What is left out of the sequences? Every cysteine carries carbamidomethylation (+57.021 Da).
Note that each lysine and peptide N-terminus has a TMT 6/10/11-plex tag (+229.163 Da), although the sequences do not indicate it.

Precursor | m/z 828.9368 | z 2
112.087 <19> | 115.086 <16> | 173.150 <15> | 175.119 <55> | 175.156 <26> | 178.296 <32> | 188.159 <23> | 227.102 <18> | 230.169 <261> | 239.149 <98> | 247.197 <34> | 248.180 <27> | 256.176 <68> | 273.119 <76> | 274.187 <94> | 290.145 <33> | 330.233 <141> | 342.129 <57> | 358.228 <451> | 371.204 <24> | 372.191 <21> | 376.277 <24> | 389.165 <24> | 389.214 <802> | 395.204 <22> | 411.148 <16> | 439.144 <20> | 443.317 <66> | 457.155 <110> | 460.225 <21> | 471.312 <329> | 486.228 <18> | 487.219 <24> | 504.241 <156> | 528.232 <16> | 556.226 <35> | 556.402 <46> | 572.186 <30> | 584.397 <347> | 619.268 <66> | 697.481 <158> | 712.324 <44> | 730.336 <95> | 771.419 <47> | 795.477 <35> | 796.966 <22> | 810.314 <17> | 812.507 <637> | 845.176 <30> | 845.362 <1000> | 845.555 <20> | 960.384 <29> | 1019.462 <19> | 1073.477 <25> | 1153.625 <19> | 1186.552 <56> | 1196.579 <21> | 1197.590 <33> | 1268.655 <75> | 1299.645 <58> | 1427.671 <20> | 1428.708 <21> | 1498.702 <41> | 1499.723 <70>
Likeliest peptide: QLLIDPEDDVRD (0.99)
Modified residues: only the fixed ones
Formula: C68[13C]4H118N17[15N]O26
Calculated monoisotopic mass: 1655.8569 Da
Explained intensity: 84%
Cleavages seen: 9 of 11
Peptide ends: one end was not made by the enzyme
Matched peaks:
imm. R-NH3 112.087
int PE 227.102
whole tag 230.169
int VR 256.176
y2-NH3 273.119
y2 290.145
a1 330.233
int DPE 342.129
b1 358.228
y3-H2O 371.204
y3-NH3 372.191
y3 389.214
a2 443.317
int DPED 457.155
b2 471.312
y4-H2O 486.228
y4-NH3 487.219
y4 504.241
y9-H2O++ 528.232
int PEDDV 556.226
a3 556.402
b3 584.397
y5 619.268
b4 697.481
int PEDDVR 712.324
b5-NH3 795.477
b5 812.507
y7 845.362
y8 960.384
y9 1073.477
b8 1153.625
y10 1186.552
b9 1268.655
y11 1299.645

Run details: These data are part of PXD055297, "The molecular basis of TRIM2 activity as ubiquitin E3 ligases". The study covers Homo sapiens and Mus musculus. Sample details: method: TMT isobaric labelling, high pH reversed-phase fractionation, nanoLC-MS/MS DDA; fraction: fraction 7. The proteins underwent trypsin digestion. Method used for fragmentation: HCD.